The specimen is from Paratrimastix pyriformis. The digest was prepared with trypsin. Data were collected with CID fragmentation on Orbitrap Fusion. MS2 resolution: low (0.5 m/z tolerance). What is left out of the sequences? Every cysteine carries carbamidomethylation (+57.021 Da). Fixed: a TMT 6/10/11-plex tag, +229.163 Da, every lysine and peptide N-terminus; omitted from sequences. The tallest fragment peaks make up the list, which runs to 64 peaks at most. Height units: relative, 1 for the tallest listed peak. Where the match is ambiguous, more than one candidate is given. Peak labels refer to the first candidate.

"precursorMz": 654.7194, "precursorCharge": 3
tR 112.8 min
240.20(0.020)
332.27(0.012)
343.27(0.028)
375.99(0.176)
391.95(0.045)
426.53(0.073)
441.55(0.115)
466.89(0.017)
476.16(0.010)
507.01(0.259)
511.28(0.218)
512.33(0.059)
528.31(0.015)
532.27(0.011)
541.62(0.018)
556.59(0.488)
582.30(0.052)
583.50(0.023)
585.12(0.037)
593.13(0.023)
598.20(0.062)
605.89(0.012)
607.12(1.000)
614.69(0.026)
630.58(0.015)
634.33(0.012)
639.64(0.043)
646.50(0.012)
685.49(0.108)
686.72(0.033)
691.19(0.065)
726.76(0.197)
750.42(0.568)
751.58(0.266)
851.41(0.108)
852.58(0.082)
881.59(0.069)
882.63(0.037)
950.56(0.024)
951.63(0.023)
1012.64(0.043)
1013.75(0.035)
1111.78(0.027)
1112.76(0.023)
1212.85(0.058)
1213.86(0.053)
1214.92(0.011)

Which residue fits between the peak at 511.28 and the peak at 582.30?
Subtraction gives 71.02, which matches the residue mass of alanine (A) (71.04).

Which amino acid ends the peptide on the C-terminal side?
Arginine (R).

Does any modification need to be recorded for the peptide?
No.

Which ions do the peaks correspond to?
y3 +PAR at 343.27 | y5 +PA at 511.28 | y6 +A at 582.30 | y8 +PA at 750.42 | y8²⁺ at 375.99 | y9 +T at 851.41 | y9²⁺ at 426.53 | y10 +V at 950.56 | y13²⁺ +PVM at 639.64 | b5 at 685.49 | b7 +PV at 881.59 | b7²⁺ at 441.55 | b8 +M at 1012.64 | b8²⁺ at 507.01 | b9 +V at 1111.78 | b9²⁺ at 556.59 | b10 +T at 1212.85 | b10²⁺ at 607.12 | b12²⁺ +PA at 691.19 | b13²⁺ +A at 726.76 | y5+i at 512.33 | y6+i at 583.50 | y8+i at 751.58 | b7+i at 882.63 | b8+i at 1013.75 | b9+i at 1112.76 | b10+i at 1213.86

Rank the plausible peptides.
TIVAAPVMVTPAAPAPAR (very high)

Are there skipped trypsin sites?
No.

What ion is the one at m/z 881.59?
The ion observed at m/z 881.59 is b7. It represents the first 7 residues (TIVAAPV), charge 1+.